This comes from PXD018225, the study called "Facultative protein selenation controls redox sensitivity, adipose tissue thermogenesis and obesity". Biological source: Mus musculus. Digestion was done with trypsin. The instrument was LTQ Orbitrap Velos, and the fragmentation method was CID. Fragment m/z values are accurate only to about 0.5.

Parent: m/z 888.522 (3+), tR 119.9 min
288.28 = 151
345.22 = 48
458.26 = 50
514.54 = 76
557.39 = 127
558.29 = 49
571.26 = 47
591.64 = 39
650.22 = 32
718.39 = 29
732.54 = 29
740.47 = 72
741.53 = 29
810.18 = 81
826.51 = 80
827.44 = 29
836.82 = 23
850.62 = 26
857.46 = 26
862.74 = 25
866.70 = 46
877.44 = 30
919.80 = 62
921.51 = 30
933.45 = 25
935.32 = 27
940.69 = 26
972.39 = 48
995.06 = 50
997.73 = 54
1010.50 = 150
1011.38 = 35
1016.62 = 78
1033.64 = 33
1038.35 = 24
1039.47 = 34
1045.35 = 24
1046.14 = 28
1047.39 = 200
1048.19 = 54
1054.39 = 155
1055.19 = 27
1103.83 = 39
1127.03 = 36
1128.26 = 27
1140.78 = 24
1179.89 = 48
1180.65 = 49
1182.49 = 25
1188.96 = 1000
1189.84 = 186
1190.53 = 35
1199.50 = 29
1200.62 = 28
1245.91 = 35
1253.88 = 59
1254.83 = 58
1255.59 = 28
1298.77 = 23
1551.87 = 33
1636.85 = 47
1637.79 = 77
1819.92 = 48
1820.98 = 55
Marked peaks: y2 (288.28) | y5 (571.26) | y7^2 (514.54) | y10 (1298.77) | y10^2 (650.22) | y15^2 (919.80) | y18^2 (1054.39) | y19^2 (1103.83) | b1 (345.22) | b2 (458.26) | b3 (557.39) | b6 (826.51) | b14 (1636.85) | b15^2 (997.73) | b16^2 (1047.39) | b19^2 (1188.96) | b7-H2O (921.51) | b14-H2O^2 (810.18) | a8 or y7-NH3 (1010.50) | b3 M+1 (558.29) | b6 M+1 (827.44)
Matches:
#1 [TMT6plex]-DIVPGDIVE[Methyl]IAVGDK[TMT6plex]VPADIR, high
Matched intensity: 59% | Backbone bonds with an ion: 9 of 20 | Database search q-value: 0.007 | Protein: Sarcoplasmic/endoplasmic reticulum calcium ATPase 2 (Atp2a2, O55143) | Position in protein: 144-164 | Taxon: Mus musculus | Observed mass: 2662.544 Da | Order not shown by the fragments: P4-D6, I7-A11, V12-D14, P17-D19, I20-R21